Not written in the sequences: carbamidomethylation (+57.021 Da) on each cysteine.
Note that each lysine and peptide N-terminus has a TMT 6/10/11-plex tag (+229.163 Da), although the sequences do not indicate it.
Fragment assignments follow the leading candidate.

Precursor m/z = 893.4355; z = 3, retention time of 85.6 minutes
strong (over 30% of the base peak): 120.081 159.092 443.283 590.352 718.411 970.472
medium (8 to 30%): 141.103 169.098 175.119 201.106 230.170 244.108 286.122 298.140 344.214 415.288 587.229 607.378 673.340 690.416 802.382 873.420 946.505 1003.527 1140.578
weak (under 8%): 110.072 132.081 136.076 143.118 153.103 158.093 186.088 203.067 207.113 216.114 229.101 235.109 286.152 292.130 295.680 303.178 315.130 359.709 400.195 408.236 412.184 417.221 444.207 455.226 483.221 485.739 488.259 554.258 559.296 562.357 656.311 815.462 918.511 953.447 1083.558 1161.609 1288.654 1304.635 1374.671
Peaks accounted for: y1 +R (175.12); y2 +Q (303.18); y3 +N (417.22); y4 +A (488.26); y5 +A (559.30); y6 +N (673.34); y7 +E (802.38); y8 +A (873.42); y9 +P (970.47); y9++ (485.74); y10 +L (1083.56); y11 +G (1140.58); y13 +SF (1374.67); b1 +N (344.21); b2 +V (443.28); b3 +F (590.35); b4 +Q (718.41); b5 +P (815.46); b6 +M (946.51); b7 +G (1003.53); b9 +WD (1304.64); y1-NH3 (158.09); y2-NH3 (286.15); y3-NH3 (400.20); y6-NH3 (656.31); y9-NH3 (953.45); a2 (415.29); a3 (562.36); a4 (690.42); a6 (918.51); internal PA-CO (141.10); internal PA (169.10); internal NA (186.09); internal PM-CO (201.11); internal DS (203.07); internal SF-CO (207.11); internal GW-CO (216.11); internal PM (229.10); internal SF (235.11); internal GW (244.11); internal PMG (286.12); internal SFG (292.13); internal PAE (298.14); internal AEN (315.13); internal PAEN (412.18); internal PAENA (483.22); internal PAENAA (554.26); internal PMGWD (587.23); immonium F (120.08); immonium W (159.09); whole tag (230.17)
Leading candidate: NVFQPMGWDSFGLPAENAANQR (prob. 0.99)
Calculated monoisotopic mass: 2677.2910 Da | Bond coverage: 19 of 21 | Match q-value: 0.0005 | Protein match: leucine--tRNA ligase (LeuRS-m, Q9VZ82) | Residues: 101-122 | Taxon: Drosophila melanogaster | Measured neutral mass: 2677.285 Da | Order not shown by the fragments: W8-D9, S10-F11

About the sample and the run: Sample organism: Drosophila melanogaster. Conditions of this sample: extract: iPOND streptavidin pull-down of EdU-labelled nascent chromatin; multiplexed conditions: EdU pulse and thymidine chase replicates. Protein digestion was performed with trypsin. Fragmentation = HCD.